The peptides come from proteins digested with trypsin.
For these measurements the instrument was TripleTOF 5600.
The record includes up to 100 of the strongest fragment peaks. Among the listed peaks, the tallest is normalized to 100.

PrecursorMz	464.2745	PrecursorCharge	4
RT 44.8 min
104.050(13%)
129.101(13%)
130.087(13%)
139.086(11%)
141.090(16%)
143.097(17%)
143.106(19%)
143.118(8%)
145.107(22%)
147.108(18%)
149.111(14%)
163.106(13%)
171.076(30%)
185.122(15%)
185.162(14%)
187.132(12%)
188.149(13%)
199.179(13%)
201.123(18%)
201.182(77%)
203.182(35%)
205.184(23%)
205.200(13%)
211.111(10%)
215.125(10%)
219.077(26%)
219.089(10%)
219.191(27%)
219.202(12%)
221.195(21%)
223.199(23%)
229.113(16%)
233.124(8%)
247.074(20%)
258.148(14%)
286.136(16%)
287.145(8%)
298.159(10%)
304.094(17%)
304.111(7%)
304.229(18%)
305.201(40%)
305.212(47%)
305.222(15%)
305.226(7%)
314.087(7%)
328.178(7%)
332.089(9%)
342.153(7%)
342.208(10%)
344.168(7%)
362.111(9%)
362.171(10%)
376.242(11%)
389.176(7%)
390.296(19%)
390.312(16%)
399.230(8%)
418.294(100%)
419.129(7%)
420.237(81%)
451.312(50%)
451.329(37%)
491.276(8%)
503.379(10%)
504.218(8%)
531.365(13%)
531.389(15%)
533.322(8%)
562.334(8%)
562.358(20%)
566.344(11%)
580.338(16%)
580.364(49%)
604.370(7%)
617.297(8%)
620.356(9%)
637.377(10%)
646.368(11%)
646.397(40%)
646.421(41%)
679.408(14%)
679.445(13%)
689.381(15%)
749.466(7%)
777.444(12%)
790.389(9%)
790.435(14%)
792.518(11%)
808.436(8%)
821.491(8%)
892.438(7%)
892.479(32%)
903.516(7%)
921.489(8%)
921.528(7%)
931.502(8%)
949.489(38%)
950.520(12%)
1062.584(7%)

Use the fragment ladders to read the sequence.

The precursor's neutral mass is 1853.069 Da, given m/z 464.2745 and charge 4+.

From a start of water plus a proton (19.018), the y ions read from the C-terminal end:
y1 451.312: +432.294 = K(+304.21)
y2 580.364: +129.052 = E
y4 792.518: +212.154 = possibly L/I + V (order not shown)
Last y ion to MH+: 1061.56 = unidentified residues

Series: b; read from: N-terminus; start: a proton (1.007):
b1 418.294: +417.287 = L/I with the terminal +304.21
b2 531.389: +113.095 = L/I
b3 646.397: +115.008 = D
b4 777.444: +131.047 = M
b5 892.479: +115.035 = D
b6 949.489: +57.010 = G
b7 1062.584: +113.095 = L/I

From these steps alone: [iTRAQ8plex]-LLDMDGL[gap 212.154]EK[iTRAQ8plex]. Each L may be isoleucine.

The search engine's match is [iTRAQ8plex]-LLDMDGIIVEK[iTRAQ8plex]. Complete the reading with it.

- IV: calculated 212.152, observed 212.154
Peptide mass: 1853.079 Da (calculated).

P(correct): 99%
Peak annotations:
m/z 451.312: y(1)
m/z 580.364: y(2)
m/z 792.518: y(4)
m/z 418.294: b(1)
m/z 531.389: b(2)
m/z 646.397: b(3)
m/z 777.444: b(4)
m/z 892.479: b(5)
m/z 949.489: b(6)
m/z 1062.584: b(7)
m/z 562.358: y(2)-H2O
m/z 931.502: b(6)-H2O
m/z 390.296: a(1)
m/z 503.379: a(2)
m/z 304.094: internal MDG
m/z 104.050: Imm-M
m/z 305.212: cleaved tag